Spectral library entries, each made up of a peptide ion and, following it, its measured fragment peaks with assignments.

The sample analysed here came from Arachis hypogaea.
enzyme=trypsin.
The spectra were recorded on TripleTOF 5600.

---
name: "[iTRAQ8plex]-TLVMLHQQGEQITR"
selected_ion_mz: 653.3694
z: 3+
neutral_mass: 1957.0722
productMz: [110.07,136.07,138.03,143.10,145.10,147.11,161.11,163.09,163.10,175.11,201.18,203.18,215.14,219.19,221.19,255.09,305.21,315.13,388.25,406.26,451.32,475.31,500.32,517.31,519.34,590.42,618.41,618.43,703.36,703.39,749.46,831.43,862.54,942.48,959.49,960.54,1096.56,1209.68,1305.70,1958.11]
intensity: [100,57,24,33,17,18,19,17,27,27,70,26,20,60,20,21,45,23,19,41,56,17,22,31,31,23,26,38,20,22,40,30,35,26,28,17,23,18,26,30]
annotation: [null,null,null,null,null,null,null,null,null,null,null,null,null,null,null,null,null,"int(QGE)",null,"b1",null,null,null,"y4","b2","a3","b3",null,"y6",null,"b4","y7","b5","y8-NH3","y8",null,"y9",null,null,null]
ID confidence: very high, 99%

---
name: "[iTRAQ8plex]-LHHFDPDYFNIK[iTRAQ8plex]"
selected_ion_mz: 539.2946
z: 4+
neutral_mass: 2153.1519
productMz: [110.07,136.07,141.09,143.10,145.10,185.09,200.14,201.18,203.18,205.19,213.08,219.19,257.14,275.12,285.13,304.22,305.21,382.14,390.30,400.16,418.29,420.24,451.32,477.77,527.36,555.35,564.40,584.32,612.24,661.42,664.41,692.40,692.41,954.48,954.50,954.51,954.54,1166.60,1301.67,1329.66]
intensity: [64,65,7,13,18,8,8,40,9,10,28,23,9,9,12,8,21,10,12,22,68,9,100,14,36,84,18,9,10,13,9,20,13,9,63,15,9,73,15,15]
annotation: [null,null,null,null,null,null,null,null,null,null,null,null,"int(HF-CO)","int(HH)","int(HF)",null,null,null,"a1","int(HFD)","b1","b4^2+","y1",null,"a2","b2","y2",null,null,"y3-NH3","a3",null,"b3",null,null,"b5",null,"b7",null,"b8"]
ID confidence: very high, 99%

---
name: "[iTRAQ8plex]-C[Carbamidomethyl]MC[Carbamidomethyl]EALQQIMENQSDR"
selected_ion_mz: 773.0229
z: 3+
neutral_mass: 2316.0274
productMz: [143.10,175.12,201.18,219.19,240.09,242.15,257.12,305.21,374.23,377.18,465.24,465.26,596.28,596.30,602.26,619.28,619.30,665.31,728.32,748.30,748.33,748.35,756.31,879.35,879.37,879.40,885.36,886.35,886.38,928.39,956.38,956.41,956.44,992.44,992.47,1069.47,1069.51,1102.50,1120.50,1120.53]
intensity: [18,55,26,22,18,26,19,28,29,26,82,28,32,34,18,45,32,25,21,18,51,29,38,80,96,59,100,28,29,18,88,75,62,44,55,33,36,24,39,23]
annotation: [null,"y1",null,null,null,"int(LQ)","int(QQ)","tag ion",null,"y3","b1",null,"b2",null,"y5-NH3","y5",null,null,"a3",null,"y6",null,"b3","y7",null,null,"b4",null,null,"a5","b5",null,null,"y8",null,"b6",null,"y9-H2O","y9",null]
ID confidence: very high, 99%

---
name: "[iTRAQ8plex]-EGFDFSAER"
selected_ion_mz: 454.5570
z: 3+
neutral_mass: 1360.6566
productMz: [103.05,110.07,131.08,136.07,138.03,140.05,143.10,145.10,147.10,158.09,159.07,175.12,177.10,201.18,203.18,219.19,235.10,263.10,269.13,287.13,288.13,305.20,305.21,317.18,375.20,406.25,420.23,434.25,434.27,451.30,462.22,462.24,477.30,491.28,609.28,609.31,610.35,638.35,724.34,753.37]
intensity: [18,18,21,26,19,15,16,23,17,19,16,75,32,55,19,17,50,19,17,19,23,67,17,15,31,17,17,51,36,22,77,49,15,100,17,33,20,17,37,33]
annotation: [null,null,null,null,null,null,null,null,null,null,null,"y1",null,null,null,null,null,null,null,"y2-NH3",null,null,"tag ion",null,"y3","a1",null,null,null,null,"y4",null,null,"b2",null,"y5","a3","b3","y6","b4"]
ID confidence: very high, 99%